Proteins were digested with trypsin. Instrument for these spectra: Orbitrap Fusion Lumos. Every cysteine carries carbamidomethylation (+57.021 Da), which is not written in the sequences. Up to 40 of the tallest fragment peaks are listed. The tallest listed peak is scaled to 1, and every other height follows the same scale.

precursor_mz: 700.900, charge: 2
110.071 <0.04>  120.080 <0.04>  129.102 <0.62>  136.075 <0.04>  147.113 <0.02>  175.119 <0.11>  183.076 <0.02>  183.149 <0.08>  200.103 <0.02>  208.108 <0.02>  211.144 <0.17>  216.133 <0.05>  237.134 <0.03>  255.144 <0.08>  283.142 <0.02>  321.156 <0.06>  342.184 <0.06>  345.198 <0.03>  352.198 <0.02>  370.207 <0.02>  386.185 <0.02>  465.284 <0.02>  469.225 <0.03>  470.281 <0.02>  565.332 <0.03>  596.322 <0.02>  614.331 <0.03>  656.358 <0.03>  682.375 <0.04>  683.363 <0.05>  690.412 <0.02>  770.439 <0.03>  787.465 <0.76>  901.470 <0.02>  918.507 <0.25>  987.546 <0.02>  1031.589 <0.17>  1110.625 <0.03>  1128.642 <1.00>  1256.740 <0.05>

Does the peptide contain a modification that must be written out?
No modification to report.

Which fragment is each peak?
mz,ion
175.119,y(1)
690.412,y(6)
787.465,y(7)
918.507,y(8)
1031.589,y(9)
1128.642,y(10)
1256.740,y(11)
370.207,b(4)
614.331,b(6)
770.439,y(7)-NH3
1110.625,y(10)-H2O
255.144,b(3)-H2O
352.198,b(4)-H2O
465.284,b(5)-H2O
596.322,b(6)-H2O
183.149,int(PL-CO)
211.144,int(PL)
216.133,int(SK)
342.184,int(PLM)
470.281,int(KPLM)

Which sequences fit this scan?
GSKPLMPTSTILR, probability 99%

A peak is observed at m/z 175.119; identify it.
The peak at m/z 175.119 is y(1): the last residue (R), charge 1+.

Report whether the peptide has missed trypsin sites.
No, none.

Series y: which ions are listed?
y1, y6, y7, y8, y9, y10 and y11.

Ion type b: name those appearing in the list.
b4 and b6.